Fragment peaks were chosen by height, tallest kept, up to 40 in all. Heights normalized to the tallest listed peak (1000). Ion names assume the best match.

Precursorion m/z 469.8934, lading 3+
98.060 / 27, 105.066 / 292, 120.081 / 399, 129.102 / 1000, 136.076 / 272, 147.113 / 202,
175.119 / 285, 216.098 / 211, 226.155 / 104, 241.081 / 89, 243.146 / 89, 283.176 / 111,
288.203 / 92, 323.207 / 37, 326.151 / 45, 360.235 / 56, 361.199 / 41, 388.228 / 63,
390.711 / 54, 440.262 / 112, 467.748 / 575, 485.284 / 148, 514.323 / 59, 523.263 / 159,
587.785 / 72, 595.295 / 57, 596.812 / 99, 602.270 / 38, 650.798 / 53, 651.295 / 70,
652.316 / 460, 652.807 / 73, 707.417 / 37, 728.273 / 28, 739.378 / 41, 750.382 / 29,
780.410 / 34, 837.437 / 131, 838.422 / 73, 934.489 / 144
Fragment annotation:
ion	m/z
y8 2+	467.75
y5	652.32
immonium F	120.08
y1	175.12
b2	216.10
y9-H2O 2+	523.26
y8	934.49
y7	837.44
internal PGK	283.18
internal GKG	243.15
y10-H2O 2+	587.79
y4	595.30
y6 2+	390.71
y2	361.20
y6	780.41
Matches:
1) SQEEPGKGSFWR (99%)
Elemental formula: C62H90N18O20 | Calculated mass: 1406.6579 Da | Mass error: +0.3 ppm | Intensity explained: 47% | Order not fixed by the main ion series: S1-Q2, S9-F10

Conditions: Organism(s): Mus musculus. The sample: material: nuclear extract; extract: GFP-trap immunoprecipitate. Proteolytic enzyme: trypsin. Instrument and fragmentation method: Q Exactive HF-X, HCD.